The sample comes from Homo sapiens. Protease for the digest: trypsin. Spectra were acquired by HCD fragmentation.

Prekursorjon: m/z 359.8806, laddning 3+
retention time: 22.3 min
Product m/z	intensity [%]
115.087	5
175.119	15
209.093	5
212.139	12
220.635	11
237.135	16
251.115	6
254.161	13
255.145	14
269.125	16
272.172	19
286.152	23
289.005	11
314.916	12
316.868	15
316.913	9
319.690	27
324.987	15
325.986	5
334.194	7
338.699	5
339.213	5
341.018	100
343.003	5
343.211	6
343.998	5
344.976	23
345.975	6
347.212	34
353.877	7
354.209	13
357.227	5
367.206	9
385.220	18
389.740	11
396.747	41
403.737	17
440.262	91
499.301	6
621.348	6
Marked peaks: 175.119 = y1 +R; 272.172 = y2 +P; 343.211 = y3 +A; 440.262 = y4 +P; 220.635 = y4++; 347.212 = y6++ +PR; 396.747 = y7++ +V; 316.868 = y8+++ +R; 286.152 = b2 +ER; 385.220 = b3 +V; 319.690 = b5++ +PR; 403.737 = b7++ +PA; 254.161 = y2-H2O; 255.145 = y2-NH3; 338.699 = y6-NH3++; 269.125 = b2-NH3; 367.206 = b3-H2O; 621.348 = b5-NH3; 357.227 = a3; 353.877 = precursor-H2O+++; 354.209 = precursor-NH3+++
Putative peptide: ERVPRPAPR
Estimated confidence: near certain, 99%
Other contenders: nothing close
Precursor error: -0.3 ppm; Matched intensity: 61%; Protein: Helicase SRCAP (SRCAP, Q6ZRS2); Precursor neutral mass: 1076.620 Da